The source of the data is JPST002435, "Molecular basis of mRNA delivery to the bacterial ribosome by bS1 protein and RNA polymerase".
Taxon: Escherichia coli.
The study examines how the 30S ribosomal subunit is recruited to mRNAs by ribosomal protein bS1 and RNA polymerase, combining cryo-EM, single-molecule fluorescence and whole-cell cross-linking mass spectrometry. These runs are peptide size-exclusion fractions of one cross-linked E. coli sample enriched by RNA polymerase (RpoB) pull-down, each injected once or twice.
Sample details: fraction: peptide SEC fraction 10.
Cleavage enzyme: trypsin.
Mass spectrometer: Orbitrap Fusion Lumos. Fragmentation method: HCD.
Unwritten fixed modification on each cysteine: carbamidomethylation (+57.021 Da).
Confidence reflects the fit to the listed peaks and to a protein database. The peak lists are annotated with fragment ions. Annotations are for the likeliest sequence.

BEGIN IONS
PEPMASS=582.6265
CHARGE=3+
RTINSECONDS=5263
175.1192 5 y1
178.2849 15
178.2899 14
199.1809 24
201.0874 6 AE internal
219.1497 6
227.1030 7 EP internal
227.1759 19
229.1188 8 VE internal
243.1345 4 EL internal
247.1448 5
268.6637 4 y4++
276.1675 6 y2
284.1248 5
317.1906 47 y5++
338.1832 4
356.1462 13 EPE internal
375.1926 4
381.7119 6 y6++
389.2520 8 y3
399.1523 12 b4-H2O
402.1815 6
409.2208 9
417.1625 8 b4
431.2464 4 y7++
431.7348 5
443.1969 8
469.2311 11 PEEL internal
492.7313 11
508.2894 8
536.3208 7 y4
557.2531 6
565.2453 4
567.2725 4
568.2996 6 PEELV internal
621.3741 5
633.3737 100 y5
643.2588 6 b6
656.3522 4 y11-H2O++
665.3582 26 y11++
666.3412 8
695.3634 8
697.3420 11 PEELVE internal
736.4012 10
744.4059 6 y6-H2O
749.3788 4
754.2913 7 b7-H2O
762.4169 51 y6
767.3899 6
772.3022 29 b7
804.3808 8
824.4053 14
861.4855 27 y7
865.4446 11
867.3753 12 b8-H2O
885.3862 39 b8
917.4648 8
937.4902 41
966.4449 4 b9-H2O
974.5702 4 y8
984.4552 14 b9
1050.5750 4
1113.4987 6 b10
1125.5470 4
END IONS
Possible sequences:
1. ESAEPEELVEPFLTR, 99%
Calculated monoisotopic mass: 1744.8519 Da
Precursor mass error: +3.3 ppm
Intensity explained: 64%
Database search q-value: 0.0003
Neutral mass: 1744.858 Da
Order taken from the database: E1-E4, P5-E6